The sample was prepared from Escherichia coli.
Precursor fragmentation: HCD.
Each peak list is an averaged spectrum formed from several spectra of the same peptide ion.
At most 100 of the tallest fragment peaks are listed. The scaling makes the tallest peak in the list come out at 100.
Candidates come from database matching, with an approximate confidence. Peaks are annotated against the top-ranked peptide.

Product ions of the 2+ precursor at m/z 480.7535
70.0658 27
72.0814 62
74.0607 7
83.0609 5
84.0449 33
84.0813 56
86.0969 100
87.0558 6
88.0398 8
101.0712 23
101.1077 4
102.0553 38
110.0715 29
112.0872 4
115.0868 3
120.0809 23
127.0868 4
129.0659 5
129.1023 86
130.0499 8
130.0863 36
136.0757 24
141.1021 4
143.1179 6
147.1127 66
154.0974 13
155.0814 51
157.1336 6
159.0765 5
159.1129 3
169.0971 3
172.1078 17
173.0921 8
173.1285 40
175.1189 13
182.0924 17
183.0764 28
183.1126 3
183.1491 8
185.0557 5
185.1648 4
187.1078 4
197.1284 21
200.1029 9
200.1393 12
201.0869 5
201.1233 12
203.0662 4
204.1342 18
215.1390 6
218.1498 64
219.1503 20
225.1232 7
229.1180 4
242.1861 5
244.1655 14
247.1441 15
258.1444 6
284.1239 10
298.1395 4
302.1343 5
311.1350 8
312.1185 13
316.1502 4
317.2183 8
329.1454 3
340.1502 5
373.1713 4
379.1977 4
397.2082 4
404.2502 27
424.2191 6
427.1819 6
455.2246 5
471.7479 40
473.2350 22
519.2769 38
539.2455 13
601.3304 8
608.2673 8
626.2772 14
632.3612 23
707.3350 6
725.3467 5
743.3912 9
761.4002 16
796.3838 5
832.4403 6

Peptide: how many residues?
Residues: 9.

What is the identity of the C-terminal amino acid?
K, lysine.

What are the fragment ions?
imm V 72.0814, imm E-H2O 84.0449, imm K-NH3 84.0813, imm L/I 86.0969, imm D 88.0398, a1 101.0712, imm K 101.1077, imm E 102.0553, y1-H2O 129.1023, y1-NH3 130.0863, y1 147.1127, internal SV-CO 159.1129, internal SV-H2O 169.0971, a2 172.1078, internal AE-CO 173.0921, b2-H2O 182.0924, b2-NH3 183.0764, internal DS-H2O 185.0557, internal SV 187.1078, b2 200.1029, y2-H2O 200.1393, internal AE 201.0869, y2-NH3 201.1233, internal DS 203.0662, y2 218.1498, y2 iso1 219.1503, internal LD 229.1180, internal SVA 258.1444, internal DSV-H2O 284.1239, internal LDS-H2O 298.1395, internal DSV 302.1343, b3-H2O 311.1350, b3-NH3 312.1185, internal LDS 316.1502, y3 317.2183, b3 329.1454, internal DSVA 373.1713, y4 404.2502, b4-H2O 424.2191, prec-H2O^2 471.7479, y5 519.2769, b5-H2O 539.2455, b6-H2O 626.2772, y6 632.3612, b7-H2O 725.3467, y7-H2O 743.3912, y7 761.4002, b8-H2O 796.3838, y8 832.4403

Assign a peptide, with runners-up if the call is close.
QAELDSVAK
Confidence: 99%
Other possibilities: none in contention

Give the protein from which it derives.
Uncharacterized protein YhiI (yhiI, P37626), residues 126 to 134.

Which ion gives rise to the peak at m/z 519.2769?
The ion observed at m/z 519.2769 is y5. It represents the last 5 residues (DSVAK), charge 1+.